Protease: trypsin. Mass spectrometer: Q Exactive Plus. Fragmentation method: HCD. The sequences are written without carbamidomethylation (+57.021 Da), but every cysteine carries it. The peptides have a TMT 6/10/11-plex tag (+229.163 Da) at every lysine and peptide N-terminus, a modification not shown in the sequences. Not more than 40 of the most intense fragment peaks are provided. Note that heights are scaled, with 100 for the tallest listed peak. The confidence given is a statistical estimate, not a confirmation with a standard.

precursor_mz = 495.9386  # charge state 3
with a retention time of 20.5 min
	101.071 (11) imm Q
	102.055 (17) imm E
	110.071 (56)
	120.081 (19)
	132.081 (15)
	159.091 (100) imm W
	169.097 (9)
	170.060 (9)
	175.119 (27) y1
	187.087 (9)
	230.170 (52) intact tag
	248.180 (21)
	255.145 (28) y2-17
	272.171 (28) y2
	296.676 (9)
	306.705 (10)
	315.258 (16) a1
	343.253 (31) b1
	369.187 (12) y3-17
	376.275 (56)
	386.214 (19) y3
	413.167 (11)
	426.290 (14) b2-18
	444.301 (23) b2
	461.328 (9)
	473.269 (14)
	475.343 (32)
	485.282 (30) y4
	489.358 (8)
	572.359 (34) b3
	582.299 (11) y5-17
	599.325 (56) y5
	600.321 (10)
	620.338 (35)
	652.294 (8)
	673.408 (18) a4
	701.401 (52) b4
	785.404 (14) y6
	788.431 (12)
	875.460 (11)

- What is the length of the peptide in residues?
  A total of 10 residues.

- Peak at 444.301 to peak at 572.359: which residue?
  Gap 128.058: glutamine (Q), residue mass 128.059.

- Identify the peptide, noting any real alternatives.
  ITQEWNVNPR (prob. 99%)

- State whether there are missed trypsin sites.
  Missed cleavages: none.

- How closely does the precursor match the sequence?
  Calculated m/z: 495.9386; error: +0.1 ppm.

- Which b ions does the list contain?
  b1, b2, b3 and b4.

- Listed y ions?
  y1, y2, y3, y4, y5 and y6.